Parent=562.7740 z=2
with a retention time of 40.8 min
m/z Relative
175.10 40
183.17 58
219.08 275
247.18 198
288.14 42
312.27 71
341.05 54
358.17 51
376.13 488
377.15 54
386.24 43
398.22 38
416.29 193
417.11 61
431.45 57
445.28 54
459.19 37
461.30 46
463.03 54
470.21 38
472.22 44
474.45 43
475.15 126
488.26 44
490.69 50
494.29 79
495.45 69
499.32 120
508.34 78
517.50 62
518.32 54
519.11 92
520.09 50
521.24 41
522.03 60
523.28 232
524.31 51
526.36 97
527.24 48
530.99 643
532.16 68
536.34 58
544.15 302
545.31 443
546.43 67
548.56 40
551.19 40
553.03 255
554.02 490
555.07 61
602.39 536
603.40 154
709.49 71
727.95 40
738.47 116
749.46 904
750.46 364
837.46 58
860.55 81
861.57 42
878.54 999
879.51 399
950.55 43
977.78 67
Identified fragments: y1 +R (175.10) | y2 +L (288.14) | y3 +Q (416.29) | y4 +E (545.31) | y5 +G (602.39) | y6 +F (749.46) | y7 +E (878.54) | b2 +M(+15.99)V (247.18) | b3 +E (376.13) | b4 +F (523.28) | b6 +GE (709.49) | b7 +Q (837.46) | b8 +L (950.55) | y3-18 (398.22) | y7-18 (860.55) | b3-18 (358.17) | a2 (219.08) | prec-18^2+ (554.02) | b3 isotope (377.15) | y3 isotope (417.11) | b4 isotope (524.31) | y4 isotope (546.43) | y5 isotope (603.40) | y6 isotope (750.46) | y7-18 isotope (861.57) | y7 isotope (879.51)
Possible sequences:
#1 M(+15.99)VEFGEQLR, 99%
Formula: C48H77N13O16S
Theoretical neutral mass: 1123.5332 Da
Matched intensity: 65%
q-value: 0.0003
Order taken from the database: M1-V2

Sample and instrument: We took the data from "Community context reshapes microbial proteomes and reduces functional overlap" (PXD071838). Pellets sonicated, supernatant proteins enriched with StrataClean beads; SDS-PAGE lanes cut and in-gel digested (pairwise pellets: S-Trap plus basic pH RP fractionation). C18 nanoLC 100 min gradient, CID on LTQ Orbitrap, Orbitrap Velos Pro or Orbitrap Elite. The proteins underwent trypsin digestion. The method of fragmentation was CID. Fragment masses are of low resolution, good to about 0.5 m/z.